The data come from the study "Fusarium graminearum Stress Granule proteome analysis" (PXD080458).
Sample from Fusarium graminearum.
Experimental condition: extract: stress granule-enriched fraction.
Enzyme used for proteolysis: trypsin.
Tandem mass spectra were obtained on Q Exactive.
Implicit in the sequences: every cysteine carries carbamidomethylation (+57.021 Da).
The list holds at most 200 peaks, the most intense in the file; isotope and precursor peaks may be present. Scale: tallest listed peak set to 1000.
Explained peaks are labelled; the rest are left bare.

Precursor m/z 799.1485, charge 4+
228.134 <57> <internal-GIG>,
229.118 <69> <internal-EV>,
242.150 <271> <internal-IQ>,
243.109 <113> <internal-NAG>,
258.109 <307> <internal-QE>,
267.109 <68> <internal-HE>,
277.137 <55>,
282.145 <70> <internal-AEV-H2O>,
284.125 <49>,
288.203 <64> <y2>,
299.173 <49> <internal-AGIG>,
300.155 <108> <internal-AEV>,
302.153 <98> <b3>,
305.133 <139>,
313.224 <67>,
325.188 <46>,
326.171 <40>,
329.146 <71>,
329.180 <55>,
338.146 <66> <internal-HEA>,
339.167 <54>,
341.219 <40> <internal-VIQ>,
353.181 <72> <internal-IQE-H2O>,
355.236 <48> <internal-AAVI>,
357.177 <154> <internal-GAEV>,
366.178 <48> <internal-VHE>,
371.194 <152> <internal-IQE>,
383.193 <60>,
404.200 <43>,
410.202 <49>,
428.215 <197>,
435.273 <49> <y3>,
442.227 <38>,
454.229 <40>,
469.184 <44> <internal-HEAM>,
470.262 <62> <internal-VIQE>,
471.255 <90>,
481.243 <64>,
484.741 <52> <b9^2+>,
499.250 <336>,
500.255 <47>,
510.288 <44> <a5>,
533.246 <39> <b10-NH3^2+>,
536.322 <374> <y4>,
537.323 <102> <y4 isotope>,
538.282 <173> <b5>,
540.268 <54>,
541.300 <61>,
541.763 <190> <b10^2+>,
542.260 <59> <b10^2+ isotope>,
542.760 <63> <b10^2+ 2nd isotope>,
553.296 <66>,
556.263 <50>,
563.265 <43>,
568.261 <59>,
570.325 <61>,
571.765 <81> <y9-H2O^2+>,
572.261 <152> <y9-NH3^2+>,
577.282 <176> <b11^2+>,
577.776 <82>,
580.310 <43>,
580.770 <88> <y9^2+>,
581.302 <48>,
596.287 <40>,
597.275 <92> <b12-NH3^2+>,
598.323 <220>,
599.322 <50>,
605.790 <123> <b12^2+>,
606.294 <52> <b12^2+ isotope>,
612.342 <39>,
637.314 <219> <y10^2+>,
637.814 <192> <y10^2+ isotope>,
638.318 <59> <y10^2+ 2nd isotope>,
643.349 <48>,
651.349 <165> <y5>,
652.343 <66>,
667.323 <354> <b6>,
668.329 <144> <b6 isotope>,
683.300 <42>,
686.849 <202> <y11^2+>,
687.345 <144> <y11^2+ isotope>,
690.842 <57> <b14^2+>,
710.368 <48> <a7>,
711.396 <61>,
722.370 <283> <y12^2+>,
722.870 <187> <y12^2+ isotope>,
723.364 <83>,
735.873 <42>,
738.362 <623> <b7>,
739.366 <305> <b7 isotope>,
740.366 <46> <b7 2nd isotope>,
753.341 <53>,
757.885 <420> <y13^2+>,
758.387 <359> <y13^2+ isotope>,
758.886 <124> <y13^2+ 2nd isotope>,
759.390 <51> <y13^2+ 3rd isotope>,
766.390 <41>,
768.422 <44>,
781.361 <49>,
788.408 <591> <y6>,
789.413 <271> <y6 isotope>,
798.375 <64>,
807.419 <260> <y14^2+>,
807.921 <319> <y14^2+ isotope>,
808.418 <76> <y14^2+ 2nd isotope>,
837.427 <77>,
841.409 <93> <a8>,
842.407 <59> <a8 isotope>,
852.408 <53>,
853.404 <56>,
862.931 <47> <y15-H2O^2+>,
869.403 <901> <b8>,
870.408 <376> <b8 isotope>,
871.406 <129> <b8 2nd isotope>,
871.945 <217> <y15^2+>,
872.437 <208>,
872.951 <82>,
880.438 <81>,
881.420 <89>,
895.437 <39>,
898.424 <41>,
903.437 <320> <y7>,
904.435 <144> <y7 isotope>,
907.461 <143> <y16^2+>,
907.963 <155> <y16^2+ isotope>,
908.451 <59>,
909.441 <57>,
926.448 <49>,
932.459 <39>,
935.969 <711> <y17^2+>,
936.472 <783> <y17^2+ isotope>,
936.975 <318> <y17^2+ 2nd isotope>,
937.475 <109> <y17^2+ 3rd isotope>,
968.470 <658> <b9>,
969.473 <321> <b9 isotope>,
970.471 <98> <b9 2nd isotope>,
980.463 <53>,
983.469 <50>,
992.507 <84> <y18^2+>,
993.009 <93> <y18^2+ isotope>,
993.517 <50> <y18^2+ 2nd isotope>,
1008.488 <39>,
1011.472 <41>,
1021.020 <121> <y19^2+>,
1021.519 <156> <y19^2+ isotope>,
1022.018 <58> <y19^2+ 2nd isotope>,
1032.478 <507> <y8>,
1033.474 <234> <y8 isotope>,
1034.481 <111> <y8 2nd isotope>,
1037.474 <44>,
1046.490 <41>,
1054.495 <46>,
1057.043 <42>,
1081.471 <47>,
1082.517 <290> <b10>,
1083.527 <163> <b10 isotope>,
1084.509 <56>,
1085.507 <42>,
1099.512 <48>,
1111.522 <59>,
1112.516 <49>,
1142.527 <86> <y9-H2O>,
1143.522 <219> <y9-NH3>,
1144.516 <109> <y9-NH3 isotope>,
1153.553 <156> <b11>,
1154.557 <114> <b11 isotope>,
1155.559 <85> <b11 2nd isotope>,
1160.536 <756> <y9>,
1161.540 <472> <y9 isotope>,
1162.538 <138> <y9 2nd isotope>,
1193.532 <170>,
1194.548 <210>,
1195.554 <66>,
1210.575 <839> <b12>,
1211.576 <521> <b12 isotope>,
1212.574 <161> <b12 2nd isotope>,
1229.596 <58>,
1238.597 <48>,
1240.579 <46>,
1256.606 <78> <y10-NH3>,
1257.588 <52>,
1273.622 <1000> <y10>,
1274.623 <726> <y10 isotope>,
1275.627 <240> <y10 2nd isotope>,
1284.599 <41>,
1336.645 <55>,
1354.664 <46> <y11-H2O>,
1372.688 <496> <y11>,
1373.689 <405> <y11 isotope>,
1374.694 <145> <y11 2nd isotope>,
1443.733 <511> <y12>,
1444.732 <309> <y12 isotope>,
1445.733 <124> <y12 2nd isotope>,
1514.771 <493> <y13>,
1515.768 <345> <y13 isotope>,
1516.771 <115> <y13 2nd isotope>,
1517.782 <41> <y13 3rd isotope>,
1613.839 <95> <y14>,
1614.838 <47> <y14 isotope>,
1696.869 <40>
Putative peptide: AMVVHEAMVNAGIGAEVAAVIQEDHDTFLR
Reliability: 99%
Other candidates: none
Elemental formula: C138H221N39O44S2; Precursor mass error: -1.5 ppm; Share of listed intensity explained: 83%; Backbone bonds with an ion: 25 of 29; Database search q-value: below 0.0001; Measured neutral mass: 3192.565 Da